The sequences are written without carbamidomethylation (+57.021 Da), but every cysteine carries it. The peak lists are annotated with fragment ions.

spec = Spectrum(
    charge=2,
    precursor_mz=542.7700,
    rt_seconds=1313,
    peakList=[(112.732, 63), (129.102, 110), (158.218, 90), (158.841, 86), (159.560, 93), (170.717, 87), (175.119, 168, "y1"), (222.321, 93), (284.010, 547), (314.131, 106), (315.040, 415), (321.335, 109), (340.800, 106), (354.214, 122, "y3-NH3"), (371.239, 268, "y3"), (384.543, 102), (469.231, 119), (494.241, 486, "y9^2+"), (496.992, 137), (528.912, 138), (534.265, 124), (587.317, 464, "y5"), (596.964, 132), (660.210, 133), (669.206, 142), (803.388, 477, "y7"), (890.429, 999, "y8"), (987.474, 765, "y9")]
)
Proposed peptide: PPSSESEPVR
Est. probability: 0.99
PTMs: none | Elemental formula: C45H73N13O18 | Theoretical neutral mass: 1083.5197 Da | Error: +5.3 ppm | Matched intensity: 56% | Bonds covered: 6 of 9 | Protein match: Hematopoietic lineage cell-specific protein (HCLS1, P14317) | Protein's organism: Homo sapiens | Order not fixed by the main ion series: S4-E5, S6-E7, P8-V9

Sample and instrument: The sample comes from Homo sapiens. Fragmentation: HCD.